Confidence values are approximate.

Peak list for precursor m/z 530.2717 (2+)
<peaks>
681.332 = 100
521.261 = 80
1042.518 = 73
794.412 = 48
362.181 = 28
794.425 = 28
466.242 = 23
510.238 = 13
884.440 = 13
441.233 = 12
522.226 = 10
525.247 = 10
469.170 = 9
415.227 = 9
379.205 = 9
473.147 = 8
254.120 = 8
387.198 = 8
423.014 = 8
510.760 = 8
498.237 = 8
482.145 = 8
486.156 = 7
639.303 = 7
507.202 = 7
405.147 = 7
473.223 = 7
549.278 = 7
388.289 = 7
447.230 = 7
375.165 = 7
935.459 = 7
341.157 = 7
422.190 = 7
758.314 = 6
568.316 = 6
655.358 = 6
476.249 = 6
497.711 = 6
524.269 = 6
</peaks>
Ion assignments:
y5	447.23
y7	681.33
y8	794.41
y9 2+	466.24
b3	379.21
b3-NH3	362.18
b4-H2O	524.27
b4-NH3	525.25
p-H2O 2+	521.26
Putative peptide: QHIYAAGGSR [fairly confident]
Modified residues: none | Formula: C45H70N16O14 | Explained intensity: 48% | Backbone bonds with an ion: 4 of 9 | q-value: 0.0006 | Protein match: Dcp, peptidyl-dipeptidase Dcp (dcp, Q578Z9) | Location: 647-656 | Species: Brucella abortus | Measured neutral mass: 1058.529 Da | Residues the ladder does not order: Y4-A5, A6-R10

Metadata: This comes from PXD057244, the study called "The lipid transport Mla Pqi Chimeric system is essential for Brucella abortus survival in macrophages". Sample from Brucella abortus. Experimental condition: material: cell lysate; extract: Strep-tag affinity pull-down of MpcA (MagStrep XT beads). Protein digestion was performed with trypsin. The spectra were recorded on timsTOF Pro.